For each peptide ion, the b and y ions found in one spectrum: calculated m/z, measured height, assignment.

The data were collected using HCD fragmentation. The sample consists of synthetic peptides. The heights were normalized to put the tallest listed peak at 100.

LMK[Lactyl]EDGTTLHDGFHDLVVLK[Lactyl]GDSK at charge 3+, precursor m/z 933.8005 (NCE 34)
147.113 98 y1
175.090 22 y3^2
234.145 71 y2
245.132 31 b2
406.193 100 y4
445.248 99 b3
606.309 64 y5
719.393 69 y6
801.412 31 y14^2
818.462 60 y7
869.942 30 y15^2
1061.518 51 b9
1178.077 42 y21^2
1486.790 32 y13

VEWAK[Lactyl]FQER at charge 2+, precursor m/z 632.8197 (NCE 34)
175.119 22 y1
229.118 26 b2
304.162 9 y2
390.206 4 y5^2
415.198 22 b3
425.725 2 y6^2
432.220 14 y3
486.235 5 b4
518.764 5 y7^2
579.289 58 y4
583.285 1 y8^2
686.351 1 b5
779.405 69 y5
833.419 3 b6
850.442 100 y6
1036.521 87 y7
1165.564 12 y8

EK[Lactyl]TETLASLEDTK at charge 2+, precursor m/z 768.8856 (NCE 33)
147.113 15 y1
248.160 37 y2
330.166 36 b2
363.187 30 y3
431.214 17 b3
492.230 22 y4
605.314 20 y5
692.346 67 y6
763.383 76 y7
845.425 8 b7
876.467 55 y8
977.515 70 y9
1106.558 45 y10
1207.605 100 y11

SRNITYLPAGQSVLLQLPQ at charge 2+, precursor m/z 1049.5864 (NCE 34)
147.076 17 y1
244.129 100 y2
244.140 3 b2
357.213 9 y3
358.183 2 b3
471.267 2 b4
572.315 4 b5
644.836 2 b12^2
694.370 3 b13^2
735.378 11 b6
750.912 2 b14^2
848.462 37 b7
1016.552 3 b9
1073.574 2 b10
1201.632 4 b11
1500.817 2 b14
1741.960 3 b16